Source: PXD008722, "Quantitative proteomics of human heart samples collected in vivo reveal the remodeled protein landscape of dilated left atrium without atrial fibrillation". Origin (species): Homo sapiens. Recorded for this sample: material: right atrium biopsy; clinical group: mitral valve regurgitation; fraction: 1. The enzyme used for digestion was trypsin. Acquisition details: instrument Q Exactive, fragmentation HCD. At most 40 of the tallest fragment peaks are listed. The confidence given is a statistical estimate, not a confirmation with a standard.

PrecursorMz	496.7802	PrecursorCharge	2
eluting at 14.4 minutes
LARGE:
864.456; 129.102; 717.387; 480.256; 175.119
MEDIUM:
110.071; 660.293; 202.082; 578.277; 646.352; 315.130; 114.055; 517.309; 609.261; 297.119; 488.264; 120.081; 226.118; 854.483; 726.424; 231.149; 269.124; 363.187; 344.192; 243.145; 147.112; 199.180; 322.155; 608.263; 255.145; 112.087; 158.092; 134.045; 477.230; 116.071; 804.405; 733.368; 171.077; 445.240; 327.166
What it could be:
#1 KFAEQTLR - 90%
Molecular formula: C44H73N13O13
Calculated mass: 991.5451 Da
Error: +0.8 ppm
Backbone bonds with an ion: 5 of 7
Ion assignments: {"175.119": "y1", "517.309": "y4", "646.352": "y5", "717.387": "y6", "864.456": "y7", "158.092": "y1-NH3", "488.264": "precursor-NH3++", "112.087": "Imm-R-NH3", "120.081": "Imm-F"}